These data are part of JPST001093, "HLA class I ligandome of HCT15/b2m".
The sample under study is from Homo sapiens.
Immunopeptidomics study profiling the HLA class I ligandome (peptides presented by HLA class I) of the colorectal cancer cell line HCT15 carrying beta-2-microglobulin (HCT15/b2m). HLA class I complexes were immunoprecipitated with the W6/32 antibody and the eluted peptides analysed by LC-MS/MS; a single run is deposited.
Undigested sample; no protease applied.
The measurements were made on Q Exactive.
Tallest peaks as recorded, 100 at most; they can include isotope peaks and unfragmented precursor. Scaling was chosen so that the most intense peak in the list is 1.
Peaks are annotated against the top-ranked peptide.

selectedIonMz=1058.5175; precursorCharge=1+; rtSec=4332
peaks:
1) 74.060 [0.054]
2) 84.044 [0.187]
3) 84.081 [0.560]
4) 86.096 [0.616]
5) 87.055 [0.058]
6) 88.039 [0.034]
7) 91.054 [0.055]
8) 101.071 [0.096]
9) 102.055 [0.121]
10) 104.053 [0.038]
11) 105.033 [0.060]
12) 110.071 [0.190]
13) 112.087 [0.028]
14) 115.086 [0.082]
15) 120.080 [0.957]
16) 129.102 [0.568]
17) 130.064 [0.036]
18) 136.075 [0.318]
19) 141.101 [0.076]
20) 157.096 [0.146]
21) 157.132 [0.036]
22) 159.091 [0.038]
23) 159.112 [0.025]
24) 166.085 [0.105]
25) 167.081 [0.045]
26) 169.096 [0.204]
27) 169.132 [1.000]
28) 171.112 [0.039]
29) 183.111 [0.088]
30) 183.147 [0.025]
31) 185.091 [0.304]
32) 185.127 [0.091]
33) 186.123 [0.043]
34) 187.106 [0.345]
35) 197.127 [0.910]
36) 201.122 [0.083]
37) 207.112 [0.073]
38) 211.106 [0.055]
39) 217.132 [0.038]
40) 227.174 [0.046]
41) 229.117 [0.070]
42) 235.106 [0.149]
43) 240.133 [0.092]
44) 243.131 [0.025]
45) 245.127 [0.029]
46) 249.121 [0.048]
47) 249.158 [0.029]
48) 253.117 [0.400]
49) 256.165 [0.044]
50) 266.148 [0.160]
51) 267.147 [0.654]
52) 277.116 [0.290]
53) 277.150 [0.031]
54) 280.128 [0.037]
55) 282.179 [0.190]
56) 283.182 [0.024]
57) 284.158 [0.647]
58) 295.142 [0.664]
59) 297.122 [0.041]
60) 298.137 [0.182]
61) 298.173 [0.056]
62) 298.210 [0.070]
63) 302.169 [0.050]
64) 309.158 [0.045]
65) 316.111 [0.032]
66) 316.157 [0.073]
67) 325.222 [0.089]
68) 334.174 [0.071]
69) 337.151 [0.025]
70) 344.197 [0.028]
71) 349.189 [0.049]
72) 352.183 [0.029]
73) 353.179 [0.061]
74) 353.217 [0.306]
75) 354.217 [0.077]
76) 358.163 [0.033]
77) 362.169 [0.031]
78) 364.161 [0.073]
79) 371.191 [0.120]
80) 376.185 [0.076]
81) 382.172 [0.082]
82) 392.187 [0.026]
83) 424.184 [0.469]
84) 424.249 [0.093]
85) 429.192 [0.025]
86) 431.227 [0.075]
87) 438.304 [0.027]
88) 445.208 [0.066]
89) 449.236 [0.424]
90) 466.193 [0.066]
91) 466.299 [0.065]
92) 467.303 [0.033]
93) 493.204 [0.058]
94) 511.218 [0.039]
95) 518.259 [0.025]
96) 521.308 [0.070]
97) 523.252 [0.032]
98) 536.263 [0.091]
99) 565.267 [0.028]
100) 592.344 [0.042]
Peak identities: 84.044 Imm-E-H2O, 102.055 Imm-E, 120.080 Imm-F, 166.085 y1, 235.106 y2-H2O, 253.117 y2, 266.148 int(VSP-H2O), 267.147 a2, 284.158 int(VSP), 295.142 b2, 334.174 y3-H2O, 352.183 y3, 371.191 int(SPVS), 376.185 int(FEV), 424.184 b3, 431.227 y4-H2O, 449.236 y4, 518.259 y5-H2O, 523.252 b4, 536.263 y5
Putative IDs:
1) FFEVSPVSF, 99%
Calculated monoisotopic mass: 1057.5120 Da
Share of listed intensity explained: 37%
Bonds covered: 7 of 8
Protein: Prolyl 3-hydroxylase OGFOD1 (OGFOD1, Q8N543)
Residues: 209-217
Species: Homo sapiens
Neutral mass: 1057.510 Da
Residues the ladder does not order: none